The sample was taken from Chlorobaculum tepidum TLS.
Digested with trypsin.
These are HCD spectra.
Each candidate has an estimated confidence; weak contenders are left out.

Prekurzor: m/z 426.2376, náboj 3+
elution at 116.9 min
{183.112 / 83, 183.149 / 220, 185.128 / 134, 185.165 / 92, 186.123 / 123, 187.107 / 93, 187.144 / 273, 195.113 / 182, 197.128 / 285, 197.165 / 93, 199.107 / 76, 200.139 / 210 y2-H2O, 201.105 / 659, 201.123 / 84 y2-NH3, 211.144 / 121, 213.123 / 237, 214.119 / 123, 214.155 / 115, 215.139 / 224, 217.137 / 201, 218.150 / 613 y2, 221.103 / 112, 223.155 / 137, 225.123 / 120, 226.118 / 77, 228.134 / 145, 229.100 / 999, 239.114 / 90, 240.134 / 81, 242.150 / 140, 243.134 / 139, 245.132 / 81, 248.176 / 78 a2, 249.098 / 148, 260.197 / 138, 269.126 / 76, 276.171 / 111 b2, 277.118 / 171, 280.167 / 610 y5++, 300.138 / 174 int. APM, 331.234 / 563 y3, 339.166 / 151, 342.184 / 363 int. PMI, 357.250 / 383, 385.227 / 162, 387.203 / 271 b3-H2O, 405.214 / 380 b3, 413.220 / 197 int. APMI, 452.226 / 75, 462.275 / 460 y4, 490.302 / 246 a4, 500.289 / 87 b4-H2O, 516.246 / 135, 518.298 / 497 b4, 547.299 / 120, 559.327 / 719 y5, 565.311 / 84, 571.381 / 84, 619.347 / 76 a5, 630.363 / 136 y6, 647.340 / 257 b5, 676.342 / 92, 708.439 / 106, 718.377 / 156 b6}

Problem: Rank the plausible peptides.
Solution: KFEIEAPMIAK
Estimated confidence: 0.99
Runners-up: nothing close

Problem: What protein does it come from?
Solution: Hydrogenase, putative (CT0474, Q8KF58), residues 16 to 26.

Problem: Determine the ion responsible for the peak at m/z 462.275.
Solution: Peak m/z 462.275 -> y4: the last 4 residues (MIAK), charge 1+.

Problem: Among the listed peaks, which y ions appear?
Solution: y2, y3, y4, y5 and y6.

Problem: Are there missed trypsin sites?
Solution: Number missed: 1, directly after K1.